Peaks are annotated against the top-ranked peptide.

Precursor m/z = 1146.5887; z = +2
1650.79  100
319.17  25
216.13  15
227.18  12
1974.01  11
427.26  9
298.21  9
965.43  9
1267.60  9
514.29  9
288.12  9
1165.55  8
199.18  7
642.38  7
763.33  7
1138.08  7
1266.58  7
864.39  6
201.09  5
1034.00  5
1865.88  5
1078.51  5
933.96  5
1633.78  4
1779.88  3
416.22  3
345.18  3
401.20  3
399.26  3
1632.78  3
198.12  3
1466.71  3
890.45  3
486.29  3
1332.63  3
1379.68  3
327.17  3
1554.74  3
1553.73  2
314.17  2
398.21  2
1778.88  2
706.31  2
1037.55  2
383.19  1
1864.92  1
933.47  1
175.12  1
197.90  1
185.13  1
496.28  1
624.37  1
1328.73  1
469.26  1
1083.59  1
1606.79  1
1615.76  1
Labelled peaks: 175.12 -> y1, 185.13 -> internal IA, 198.12 -> internal SK-H2O, 199.18 -> a2, 201.09 -> internal AE, 216.13 -> internal SK, 227.18 -> b2, 288.12 -> internal AES, 298.21 -> b3, 314.17 -> internal IAE, 319.17 -> y3, 327.17 -> internal ESK-H2O, 345.18 -> internal ESK, 399.26 -> a4, 401.20 -> internal IAES, 416.22 -> internal AESK, 427.26 -> b4, 486.29 -> a5, 496.28 -> b5-H2O, 514.29 -> b5, 624.37 -> b6-H2O, 642.38 -> b6, 706.31 -> y8, 763.33 -> y9, 864.39 -> y10, 933.47 -> y20 2+, 965.43 -> y11, 1078.51 -> y12, 1138.08 -> parent-NH3 2+, 1165.55 -> y13, 1266.58 -> y14, 1267.60 -> y14 M+1, 1379.68 -> y15, 1466.71 -> y16, 1553.73 -> y17, 1554.74 -> y17 M+1, 1632.78 -> y18-H2O, 1633.78 -> y18-NH3, 1650.79 -> y18, 1778.88 -> y19, 1779.88 -> y19 M+1, 1974.01 -> b21
Leading candidate: LIAESKPSSLTSLTTGGGGTDGSR
Confidence: 0.99
Alternatives: none
PTMs: none
Formula: C94H162N28O38
Matched intensity: 91%
Bonds covered: 17 of 23
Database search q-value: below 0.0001
From protein: NAD-dependent epimerase/dehydratase domain-containing protein (SMACR_00540, A0A8S9A1T6)
Protein positions: 114-137
Protein's organism: Sordaria macrospora
Order not fixed by the main ion series: G17-D21, G22-S23

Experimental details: Sample source (organism): Sordaria macrospora. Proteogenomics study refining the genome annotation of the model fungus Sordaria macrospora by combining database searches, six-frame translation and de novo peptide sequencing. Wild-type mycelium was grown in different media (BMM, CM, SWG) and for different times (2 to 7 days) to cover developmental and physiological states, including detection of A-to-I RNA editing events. Experimental condition: strain: R19027 (wild type); genotype: wild type; genome: PRJNA391581; material: mycelium; time: 7 days; medium: BMM liquid medium; method: trypsin digestion, pH 8. Proteolysis was carried out with trypsin.